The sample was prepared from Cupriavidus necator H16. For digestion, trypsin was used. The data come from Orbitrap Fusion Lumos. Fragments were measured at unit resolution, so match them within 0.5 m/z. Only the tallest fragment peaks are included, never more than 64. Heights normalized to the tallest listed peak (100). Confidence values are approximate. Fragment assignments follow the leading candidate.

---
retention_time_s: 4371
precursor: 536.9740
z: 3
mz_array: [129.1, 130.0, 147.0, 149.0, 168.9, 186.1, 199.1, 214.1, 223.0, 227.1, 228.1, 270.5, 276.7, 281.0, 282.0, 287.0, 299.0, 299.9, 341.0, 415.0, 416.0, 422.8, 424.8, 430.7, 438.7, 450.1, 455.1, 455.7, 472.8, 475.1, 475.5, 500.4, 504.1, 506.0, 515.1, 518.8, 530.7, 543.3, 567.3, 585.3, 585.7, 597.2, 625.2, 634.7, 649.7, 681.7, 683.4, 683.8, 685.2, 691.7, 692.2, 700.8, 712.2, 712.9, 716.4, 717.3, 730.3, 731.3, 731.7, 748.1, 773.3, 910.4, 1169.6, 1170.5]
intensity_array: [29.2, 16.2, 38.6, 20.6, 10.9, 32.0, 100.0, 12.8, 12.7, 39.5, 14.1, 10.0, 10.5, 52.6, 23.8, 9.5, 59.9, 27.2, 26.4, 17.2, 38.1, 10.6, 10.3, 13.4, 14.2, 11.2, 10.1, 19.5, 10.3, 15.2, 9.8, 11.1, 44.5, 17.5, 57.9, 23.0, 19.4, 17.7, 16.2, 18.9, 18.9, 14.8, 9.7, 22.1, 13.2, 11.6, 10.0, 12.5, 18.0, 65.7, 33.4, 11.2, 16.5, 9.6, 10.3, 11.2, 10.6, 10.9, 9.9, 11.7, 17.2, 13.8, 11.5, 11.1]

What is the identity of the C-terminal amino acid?
K, that is, lysine.

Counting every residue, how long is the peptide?
16 amino acid residues.

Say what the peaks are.
147.0 is y1, 504.1 is y5, 716.4 is y7, 773.3 is y8, 910.4 is y9, 455.7 is y9²⁺, 1169.6 is y12, 585.7 is y12²⁺, 634.7 is y13²⁺, 691.7 is y14²⁺, 227.1 is b2, 341.0 is b3, 731.7 is b15²⁺, 199.1 is a2

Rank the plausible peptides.
IINVASTHGLVASAQK (confident, 99%)

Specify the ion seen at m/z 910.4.
That peak, m/z 910.4, is y9: the last 9 residues (HGLVASAQK), charge 1+.

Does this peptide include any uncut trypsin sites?
Zero missed sites.

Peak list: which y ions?
y1, y5, y7, y8, y9, y12, y13 and y14.

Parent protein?
D-beta-hydroxybutyrate dehydrogenase (hbdH1, Q9X6U2), residues 135 to 150.